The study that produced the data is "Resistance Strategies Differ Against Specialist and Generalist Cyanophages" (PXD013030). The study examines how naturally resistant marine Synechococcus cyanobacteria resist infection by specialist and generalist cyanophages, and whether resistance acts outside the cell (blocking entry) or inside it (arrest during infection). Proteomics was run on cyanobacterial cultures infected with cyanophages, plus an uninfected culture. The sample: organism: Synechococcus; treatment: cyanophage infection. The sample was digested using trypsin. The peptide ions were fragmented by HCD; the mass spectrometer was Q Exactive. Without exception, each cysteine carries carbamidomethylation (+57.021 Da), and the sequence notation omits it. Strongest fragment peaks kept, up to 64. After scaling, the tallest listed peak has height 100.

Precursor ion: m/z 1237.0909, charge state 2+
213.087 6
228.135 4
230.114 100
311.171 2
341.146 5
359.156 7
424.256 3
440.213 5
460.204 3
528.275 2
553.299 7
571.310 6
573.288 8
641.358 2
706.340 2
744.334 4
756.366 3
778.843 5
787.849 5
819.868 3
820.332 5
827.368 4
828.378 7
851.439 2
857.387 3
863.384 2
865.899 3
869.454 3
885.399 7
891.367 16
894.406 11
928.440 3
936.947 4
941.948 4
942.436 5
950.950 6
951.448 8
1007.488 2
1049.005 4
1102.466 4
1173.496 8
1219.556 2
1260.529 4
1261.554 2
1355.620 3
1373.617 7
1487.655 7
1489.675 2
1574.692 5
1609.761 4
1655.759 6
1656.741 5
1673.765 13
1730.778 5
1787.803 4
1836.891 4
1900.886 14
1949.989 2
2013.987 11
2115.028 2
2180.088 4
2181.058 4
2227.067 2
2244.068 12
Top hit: AAEYM(+15.99)THAPNASINSVGGIITEPN, probability 50%; alternatively AAEYM(+15.99)THAPNASLNSVGGIITEPN, probability 50%
What each peak is (first sequence): 230.114 y2+, 359.156 y3+, 460.204 y4+, 573.288 y5+, 820.332 b7+, 891.367 b8+, 1102.466 b10+, 1173.496 b11+, 1260.529 b12+, 1373.617 b13+, 1487.655 b14+, 744.334 b14++, 1574.692 b15+, 787.849 b15++, 1673.765 b16+, 1730.778 b17+, 865.899 b17++, 1787.803 b18+, 894.406 b18++, 1900.886 b19+, 950.950 b19++, 2013.987 b20+, 1007.488 b20++, 2115.028 b21+, 2244.068 b22+, 213.087 y2-NH3+, 341.146 y3-H2O+, 827.368 b8-CH4SO+, 1355.620 b13-H2O+, 778.843 b15-H2O++, 1609.761 b16-CH4SO+, 1655.759 b16-H2O+, 1656.741 b16-NH3+, 828.378 b16-H2O++, 857.387 b17-NH3++, 885.399 b18-H2O++, 1836.891 b19-CH4SO+, 941.948 b19-H2O++, 942.436 b19-NH3++, 1049.005 b21-H2O++, 228.135 int(IN), 951.448 b19++ iso1